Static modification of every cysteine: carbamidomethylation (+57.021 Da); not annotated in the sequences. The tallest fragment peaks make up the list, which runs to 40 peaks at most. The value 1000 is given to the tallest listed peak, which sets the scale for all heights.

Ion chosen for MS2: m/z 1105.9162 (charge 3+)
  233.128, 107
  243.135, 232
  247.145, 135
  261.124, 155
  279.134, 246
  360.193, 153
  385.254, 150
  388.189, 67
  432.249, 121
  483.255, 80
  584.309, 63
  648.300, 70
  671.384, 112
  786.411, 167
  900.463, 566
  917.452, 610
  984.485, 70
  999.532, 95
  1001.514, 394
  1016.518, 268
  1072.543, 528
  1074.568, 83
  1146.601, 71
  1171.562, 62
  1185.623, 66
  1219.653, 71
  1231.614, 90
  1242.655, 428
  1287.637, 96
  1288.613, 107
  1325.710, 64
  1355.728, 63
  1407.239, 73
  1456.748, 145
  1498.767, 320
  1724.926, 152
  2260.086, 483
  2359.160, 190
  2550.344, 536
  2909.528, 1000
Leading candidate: EIYPYVIQ[Deamidated]ELRPTLDELGIATPEELGIDK
Confidence: 60%
Runners-up: EIYPYVIQELRPTLDELGIATPEELGIDK as its M+1 isotope 20%
The extra dalton could be deamidation or an isotope peak.
Observed mass: 3314.727 Da
Labelled peaks (first sequence):
- 900.463: y8
- 1072.543: y10
- 1242.655: y12
- 1001.514: y9
- 243.135: b2
- 360.193: int(PYV)
- 432.249: y4
- 1231.614: b10-H2O
- 1407.239: y25²⁺
- 1146.601: y21-NH3²⁺
- 1219.653: y22²⁺
- 984.485: y9-NH3
- 648.300: b5-H2O
- 388.189: b3-H2O
- 1185.623: y11
- 1325.710: y24²⁺
- 1355.728: y13
- 584.309: y11-H2O²⁺

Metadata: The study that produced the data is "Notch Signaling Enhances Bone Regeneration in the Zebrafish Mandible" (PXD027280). The sample material stems from Danio rerio. Conditions of this sample: material: regenerating mandible tissue. Digested with trypsin. What were the spectra measured on? Q Exactive HF. Fragment peaks have been charge-reduced to 1+ wherever their charge could be determined.